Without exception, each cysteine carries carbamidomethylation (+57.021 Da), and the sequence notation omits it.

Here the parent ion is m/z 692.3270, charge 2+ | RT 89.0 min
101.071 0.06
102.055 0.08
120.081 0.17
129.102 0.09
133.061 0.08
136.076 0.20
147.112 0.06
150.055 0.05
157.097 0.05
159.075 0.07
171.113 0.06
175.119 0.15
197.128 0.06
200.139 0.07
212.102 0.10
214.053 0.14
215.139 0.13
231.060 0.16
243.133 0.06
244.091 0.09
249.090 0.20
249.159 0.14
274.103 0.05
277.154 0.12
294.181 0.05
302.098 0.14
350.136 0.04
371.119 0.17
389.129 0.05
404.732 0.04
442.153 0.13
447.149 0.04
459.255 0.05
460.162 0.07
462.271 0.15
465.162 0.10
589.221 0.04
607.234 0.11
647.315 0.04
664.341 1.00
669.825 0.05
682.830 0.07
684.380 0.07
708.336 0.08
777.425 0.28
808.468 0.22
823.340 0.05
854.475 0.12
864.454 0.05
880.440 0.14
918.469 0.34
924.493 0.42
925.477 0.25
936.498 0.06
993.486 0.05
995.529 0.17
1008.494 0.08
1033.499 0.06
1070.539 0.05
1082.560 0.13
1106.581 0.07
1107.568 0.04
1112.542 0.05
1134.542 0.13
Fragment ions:
  175.119 y1
  664.341 y5
  777.425 y6
  924.493 y7
  995.529 y8
  1082.560 y9
  231.060 b2
  302.098 b3
  389.129 b4
  460.162 b5
  607.234 b6
  647.315 y5-NH3
  371.119 b4-H2O
  442.153 b5-H2O
  589.221 b6-H2O
  274.103 a3
  159.075 internal-AS
  101.071 imm(Q)
  120.081 imm(F)
  136.076 imm(Y)
First choice: DDASAFIPTYQR
Probability: 0.99
Not ruled out: none found
Mods: none; Chemical formula: C61H90N16O21; Monoisotopic mass: 1382.6466 Da; Precursor mass error: -5.2 ppm; Precursor neutral mass: 1382.639 Da

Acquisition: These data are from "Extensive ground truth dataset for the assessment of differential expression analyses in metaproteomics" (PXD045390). Digestion was done with trypsin. Acquisition: HCD on Orbitrap Exploris 480.